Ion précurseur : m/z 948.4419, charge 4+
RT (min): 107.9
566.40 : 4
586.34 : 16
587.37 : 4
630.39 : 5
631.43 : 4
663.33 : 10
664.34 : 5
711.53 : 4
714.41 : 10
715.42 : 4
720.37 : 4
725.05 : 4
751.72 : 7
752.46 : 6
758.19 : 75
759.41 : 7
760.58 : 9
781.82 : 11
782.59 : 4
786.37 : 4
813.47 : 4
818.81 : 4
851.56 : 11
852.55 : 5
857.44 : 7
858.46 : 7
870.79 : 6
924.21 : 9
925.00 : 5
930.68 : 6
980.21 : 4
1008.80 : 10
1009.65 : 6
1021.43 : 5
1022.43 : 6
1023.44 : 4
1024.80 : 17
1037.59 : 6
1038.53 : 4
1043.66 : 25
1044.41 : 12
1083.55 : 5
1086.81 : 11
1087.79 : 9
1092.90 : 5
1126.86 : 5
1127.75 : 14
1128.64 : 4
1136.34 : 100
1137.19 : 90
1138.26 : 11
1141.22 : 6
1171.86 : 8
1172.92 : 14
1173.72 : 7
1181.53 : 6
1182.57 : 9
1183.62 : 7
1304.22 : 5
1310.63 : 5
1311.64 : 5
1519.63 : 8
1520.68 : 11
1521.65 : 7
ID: LEQYEGPGFC(+57.02)GPLAPGTGGPFTTC(+57.02)HAHVPPESFFK at M+1
How sure: favoured, 75%
Neutral mass: 3789.738 Da (M+1 peak)
Fragment assignments:
y(7) 851.56
y(17)++ 980.21
y(18)++ 1008.80
y(21)++ 1136.34
y(21)+++ 758.19
y(22)++ 1171.86
y(22)+++ 781.82
y(26)+++ 924.21
b(5) 663.33
b(6) 720.37
b(9) 1021.43
b(10) 1181.53
b(14) 1519.63
b(14)++ 760.58
b(8)-NH3 857.44
b(5) 13C 664.34
y(7) 13C 852.55

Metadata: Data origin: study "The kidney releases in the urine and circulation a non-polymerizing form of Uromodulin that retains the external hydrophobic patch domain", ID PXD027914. Sampled organism(s): Homo sapiens. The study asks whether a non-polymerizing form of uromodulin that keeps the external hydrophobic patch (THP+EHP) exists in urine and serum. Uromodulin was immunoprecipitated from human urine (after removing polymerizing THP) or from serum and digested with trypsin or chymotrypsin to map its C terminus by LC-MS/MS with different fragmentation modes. Enzyme used for proteolysis: trypsin. These are CID spectra. Fragments were measured at unit resolution, so match them within 0.5 m/z.